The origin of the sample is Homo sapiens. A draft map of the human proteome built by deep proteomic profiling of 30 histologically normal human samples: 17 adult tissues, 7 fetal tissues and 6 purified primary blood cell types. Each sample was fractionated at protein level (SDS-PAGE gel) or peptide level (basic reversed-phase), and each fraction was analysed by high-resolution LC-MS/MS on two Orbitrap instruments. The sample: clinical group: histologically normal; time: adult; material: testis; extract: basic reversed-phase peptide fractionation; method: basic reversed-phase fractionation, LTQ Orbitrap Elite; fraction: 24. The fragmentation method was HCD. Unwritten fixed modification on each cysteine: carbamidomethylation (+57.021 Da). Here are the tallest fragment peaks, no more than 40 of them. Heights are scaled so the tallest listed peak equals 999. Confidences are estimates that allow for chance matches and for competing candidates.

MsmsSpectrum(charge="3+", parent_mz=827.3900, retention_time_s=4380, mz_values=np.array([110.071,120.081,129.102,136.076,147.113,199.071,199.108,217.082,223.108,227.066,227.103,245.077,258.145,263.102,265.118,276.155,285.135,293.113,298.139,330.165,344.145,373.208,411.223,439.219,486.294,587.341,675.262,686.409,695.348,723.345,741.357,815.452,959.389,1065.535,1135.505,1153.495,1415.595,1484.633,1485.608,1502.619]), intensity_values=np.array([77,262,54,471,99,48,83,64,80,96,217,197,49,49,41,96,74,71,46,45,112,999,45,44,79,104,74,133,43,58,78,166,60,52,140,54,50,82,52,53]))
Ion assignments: 373.208: y3 | 136.076: Y immonium | 120.081: F immonium | 227.103: internal PE | 245.077: b2 | 815.452: y7 | 1135.505: b10-H2O | 686.409: y6 | 344.145: b3 | 587.341: y5 | 147.113: y1 | 227.066: b2-H2O | 276.155: y2 | 199.108: internal PE-CO | 1484.633: b13-H2O | 486.294: y4 | 741.357: b6 | 110.071: H immonium | 285.135: internal FH | 675.262: internal PEGEFD | 293.113: internal YE | 217.082: a2 | 723.345: b6-H2O | 129.102: y1-H2O | 258.145: y2-H2O | 263.102: internal FD | 330.165: internal EVT | 439.219: b4-H2O | 265.118: internal YE-CO
ID: EDVIFHPEGEFDSYEVTIPEK [0.99]
Molecular formula: C113H162N24O39
Calculated monoisotopic mass: 2479.1431 Da
Mass error: +2.0 ppm
Backbone bonds with an ion: 10 of 20